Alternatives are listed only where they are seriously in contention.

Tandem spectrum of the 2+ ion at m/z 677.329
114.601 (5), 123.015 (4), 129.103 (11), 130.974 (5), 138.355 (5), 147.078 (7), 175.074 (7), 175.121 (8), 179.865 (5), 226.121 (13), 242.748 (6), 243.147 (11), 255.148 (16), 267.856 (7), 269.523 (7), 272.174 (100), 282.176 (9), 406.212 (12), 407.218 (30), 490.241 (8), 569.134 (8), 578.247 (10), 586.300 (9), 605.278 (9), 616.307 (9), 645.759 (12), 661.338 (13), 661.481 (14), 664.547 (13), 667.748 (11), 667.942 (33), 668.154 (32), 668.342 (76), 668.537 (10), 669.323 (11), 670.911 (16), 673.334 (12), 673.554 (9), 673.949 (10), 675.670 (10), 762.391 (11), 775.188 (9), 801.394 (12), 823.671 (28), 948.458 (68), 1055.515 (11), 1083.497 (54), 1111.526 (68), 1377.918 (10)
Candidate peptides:
#1 [+43.0058]-AKYFQSNAEPR (strong, 90%)
Formula: C59H88N18O19
Calculated monoisotopic mass: 1352.6473 Da
Source protein: Non-structural maintenance of chromosomes element 1 homolog (NSMCE1, Q8WV22)
Protein's organism: Homo sapiens
Labelled peaks:
- y1 +R, 175.121
- y2 +P, 272.174
- y5 +NAE, 586.300
- y6 +S, 673.334
- y7 +Q, 801.394
- y8 +F, 948.458
- y9 +Y, 1111.526
- b2 +[+43.0058]-AK, 243.147
- b3 +Y, 406.212
- y2-17, 255.148
- b2-17, 226.121

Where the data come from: Derived from Homo sapiens. Fragmentation | HCD.